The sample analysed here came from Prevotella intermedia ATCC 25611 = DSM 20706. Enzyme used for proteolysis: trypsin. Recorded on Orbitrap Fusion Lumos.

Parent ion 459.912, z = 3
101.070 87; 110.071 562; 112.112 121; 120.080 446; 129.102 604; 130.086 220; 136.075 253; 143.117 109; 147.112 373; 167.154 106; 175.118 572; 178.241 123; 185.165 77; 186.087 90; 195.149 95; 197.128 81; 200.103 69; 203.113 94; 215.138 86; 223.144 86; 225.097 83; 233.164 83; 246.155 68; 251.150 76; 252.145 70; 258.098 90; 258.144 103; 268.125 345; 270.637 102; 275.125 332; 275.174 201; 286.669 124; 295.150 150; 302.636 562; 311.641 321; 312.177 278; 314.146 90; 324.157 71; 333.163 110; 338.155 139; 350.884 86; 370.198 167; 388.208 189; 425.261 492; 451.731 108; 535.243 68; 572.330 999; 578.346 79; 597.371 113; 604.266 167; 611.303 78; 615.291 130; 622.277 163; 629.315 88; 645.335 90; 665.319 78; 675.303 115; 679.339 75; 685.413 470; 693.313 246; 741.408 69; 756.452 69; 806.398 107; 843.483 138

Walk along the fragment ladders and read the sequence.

For precursor m/z 459.912 and charge 3+: neutral mass 1376.714 Da.

y series, C-terminal residue first, counted from water plus a proton (19.018):
y1 175.118: +156.100 = R
y2 312.177: +137.059 = H
y3 425.261: +113.084 = L/I
y4 572.330: +147.069 = F
y5 685.413: +113.083 = L/I
y6 756.452: +71.039 = A
y7 843.483: +87.031 = S
Interval from the last y ion to the full peptide (MH+): 534.24 = a stretch of undetermined residues

b fragments, read from the N-terminus, starting with one proton (1.007):
b2 275.125: +274.118 = perhaps H + H
b3 388.208: +113.083 = L/I
b4 535.243: +147.035 = M(+15.99)
b5 622.277: +87.034 = S
b6 693.313: +71.036 = A
b7 806.398: +113.085 = L/I

These steps get as far as (274.118 Da)LM[Oxidation]SALFLHR, leaving the gaps open. L = Leu or Ile.

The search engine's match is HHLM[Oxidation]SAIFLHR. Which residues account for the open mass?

HH weighs 274.118, for the gap of 274.118.
The peptide's calculated mass is 1376.714 Da.

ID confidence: 99%
Peaks accounted for:
| m/z | ion |
|---|---|
| 175.12 | y1 |
| 312.18 | y2 |
| 425.26 | y3 |
| 572.33 | y4 |
| 286.67 | y4²⁺ |
| 685.41 | y5 |
| 756.45 | y6 |
| 843.48 | y7 |
| 275.13 | b2 |
| 388.21 | b3 |
| 535.24 | b4 |
| 268.13 | b4²⁺ |
| 622.28 | b5 |
| 311.64 | b5²⁺ |
| 693.31 | b6 |
| 806.40 | b7 |
| 295.15 | y2-NH3 |
| 370.20 | b3-H2O |
| 604.27 | b5-H2O |
| 302.64 | b5-H2O²⁺ |
| 629.32 | b6-CH4SO |
| 675.30 | b6-H2O |
| 338.16 | b6-H2O²⁺ |
| 665.32 | a6 |
| 251.15 | int(HL) |
| 110.07 | imm H |
| 120.08 | imm F |